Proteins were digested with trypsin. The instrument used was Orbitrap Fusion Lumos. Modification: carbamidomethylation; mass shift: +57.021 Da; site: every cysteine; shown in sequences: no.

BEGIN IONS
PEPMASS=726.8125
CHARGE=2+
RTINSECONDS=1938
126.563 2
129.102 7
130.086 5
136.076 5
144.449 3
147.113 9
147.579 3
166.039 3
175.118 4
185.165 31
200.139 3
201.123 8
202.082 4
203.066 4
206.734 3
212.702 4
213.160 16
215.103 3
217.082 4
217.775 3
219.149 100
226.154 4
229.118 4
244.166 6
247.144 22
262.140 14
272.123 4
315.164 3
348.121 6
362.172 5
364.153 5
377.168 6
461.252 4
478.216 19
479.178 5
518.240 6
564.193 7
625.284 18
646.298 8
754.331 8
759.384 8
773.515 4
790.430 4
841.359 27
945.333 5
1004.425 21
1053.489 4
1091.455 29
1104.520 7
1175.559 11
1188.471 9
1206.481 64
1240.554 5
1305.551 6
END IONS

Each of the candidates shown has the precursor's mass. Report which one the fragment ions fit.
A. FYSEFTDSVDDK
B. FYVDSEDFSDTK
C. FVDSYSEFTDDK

Candidate C: FVDSYSEFTDDK.

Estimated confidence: confident
Fragment assignments: y1+ at 147.113; y2+ at 262.140; y3+ at 377.168; y4+ at 478.216; y5+ at 625.284; y6+ at 754.331; y7+ at 841.359; y8+ at 1004.425; y9+ at 1091.455; y10+ at 1206.481; y11+ at 1305.551; b2+ at 247.144; b3+ at 362.172; y1-H2O+ at 129.102; y1-NH3+ at 130.086; y10-H2O+ at 1188.471; a2+ at 219.149; internal DS at 203.066; internal VD at 215.103; internal SE at 217.082; internal SEF at 364.153; internal FTDD at 479.178; imm Y at 136.076
Further peaks fit a co-eluting peptide: VIADFM(ox)IQGGCPK [z=2] - b2+ at 213.160; y2+ at 244.166; y5+ at 518.240; y6+ at 646.298; y7+ at 759.384; y9+ at 1053.489